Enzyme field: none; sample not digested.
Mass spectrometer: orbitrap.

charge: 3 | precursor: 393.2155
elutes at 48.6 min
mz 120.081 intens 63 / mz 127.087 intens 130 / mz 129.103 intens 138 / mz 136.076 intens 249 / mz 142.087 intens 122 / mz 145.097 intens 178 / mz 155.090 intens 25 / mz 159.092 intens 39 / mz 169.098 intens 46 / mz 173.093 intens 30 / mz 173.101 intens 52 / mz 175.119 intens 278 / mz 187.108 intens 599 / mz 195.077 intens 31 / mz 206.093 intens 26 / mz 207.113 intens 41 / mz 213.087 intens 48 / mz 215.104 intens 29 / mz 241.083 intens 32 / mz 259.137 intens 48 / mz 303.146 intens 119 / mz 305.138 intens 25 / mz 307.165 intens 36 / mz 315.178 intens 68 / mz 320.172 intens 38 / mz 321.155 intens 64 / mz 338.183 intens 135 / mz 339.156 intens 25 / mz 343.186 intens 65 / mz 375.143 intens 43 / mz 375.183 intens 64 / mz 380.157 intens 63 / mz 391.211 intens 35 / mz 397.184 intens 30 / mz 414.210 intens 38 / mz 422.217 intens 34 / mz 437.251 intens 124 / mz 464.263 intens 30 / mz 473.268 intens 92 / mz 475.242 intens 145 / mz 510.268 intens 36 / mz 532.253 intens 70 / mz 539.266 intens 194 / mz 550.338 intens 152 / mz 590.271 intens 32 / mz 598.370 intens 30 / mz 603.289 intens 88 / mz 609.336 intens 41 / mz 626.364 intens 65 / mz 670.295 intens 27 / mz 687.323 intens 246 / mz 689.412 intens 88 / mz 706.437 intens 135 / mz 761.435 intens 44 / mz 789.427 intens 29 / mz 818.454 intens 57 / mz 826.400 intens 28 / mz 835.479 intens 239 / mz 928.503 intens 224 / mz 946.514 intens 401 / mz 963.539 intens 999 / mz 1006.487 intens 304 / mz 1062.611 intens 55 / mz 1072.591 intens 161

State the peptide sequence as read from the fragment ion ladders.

The precursor appears at m/z 393.2155 with charge 3+; its neutral mass is 1176.625 Da.

Series: y; read from: C-terminus; start: water plus a proton (19.018):
y1 175.119: +156.101 = R
y2 338.183: +163.064 = Y
y3 437.251: +99.068 = V
y4 550.338: +113.087 = L/I
y5 706.437: +156.099 = R
y6 835.479: +129.042 = E
y7 963.539: +128.060 = Q
y8 1062.611: +99.072 = V
Remaining mass between the last y ion and MH+: 115.02 = D

matched_peptide = DVQERLVYR; calculated_mass = 1176.625 Da. Caveat: nothing in these steps tells L from I.

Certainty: very high, 99%
Ion assignments:
| m/z | ion |
|---|---|
| 175.119 | y1 |
| 338.183 | y2 |
| 437.251 | y3 |
| 550.338 | y4 |
| 706.437 | y5 |
| 835.479 | y6 |
| 963.539 | y7 |
| 1062.611 | y8 |
| 215.104 | b2 |
| 320.172 | y2-H2O |
| 321.155 | y2-NH3 |
| 689.412 | y5-NH3 |
| 818.454 | y6-NH3 |
| 946.514 | y7-NH3 |
| 473.268 | y7-H2O++ |
| 187.108 | a2 |
| 414.210 | QER internal |
| 136.076 | immonium Y |